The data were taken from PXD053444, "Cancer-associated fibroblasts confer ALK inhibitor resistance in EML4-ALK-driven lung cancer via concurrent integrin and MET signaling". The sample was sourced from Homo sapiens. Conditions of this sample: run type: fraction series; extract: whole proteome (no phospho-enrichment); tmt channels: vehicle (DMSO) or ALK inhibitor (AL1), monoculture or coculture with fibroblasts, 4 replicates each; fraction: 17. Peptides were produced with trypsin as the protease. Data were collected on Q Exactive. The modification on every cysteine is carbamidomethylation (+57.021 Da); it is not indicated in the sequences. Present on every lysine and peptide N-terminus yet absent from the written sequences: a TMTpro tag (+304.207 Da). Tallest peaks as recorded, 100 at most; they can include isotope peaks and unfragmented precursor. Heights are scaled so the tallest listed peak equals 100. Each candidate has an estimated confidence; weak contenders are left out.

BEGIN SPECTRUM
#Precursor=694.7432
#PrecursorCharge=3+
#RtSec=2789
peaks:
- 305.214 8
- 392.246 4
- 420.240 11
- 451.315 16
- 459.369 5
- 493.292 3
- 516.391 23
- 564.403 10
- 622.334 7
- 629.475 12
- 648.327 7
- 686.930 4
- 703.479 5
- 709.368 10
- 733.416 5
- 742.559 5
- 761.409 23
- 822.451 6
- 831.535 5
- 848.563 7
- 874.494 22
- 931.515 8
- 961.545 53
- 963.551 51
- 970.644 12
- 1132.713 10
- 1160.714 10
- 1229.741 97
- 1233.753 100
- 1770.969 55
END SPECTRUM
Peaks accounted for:
305.214,cleaved tag
392.246,b1+
451.315,y1+
493.292,b2+
564.403,y2+
622.334,b3+
703.479,y3-NH3+
709.368,b4+
822.451,b5+
831.535,y4-NH3+
848.563,y4+
1132.713,y7+
Potential peptides: {"STESLQANVQRLK": 0.90}
Modifications: only the fixed ones
Formula: C77[13C]14H158N22[15N]4O28
Calculated mass: 2081.2090 Da
Intensity explained: 16%
Protein: Large ribosomal subunit protein eL13 (RPL13, P26373)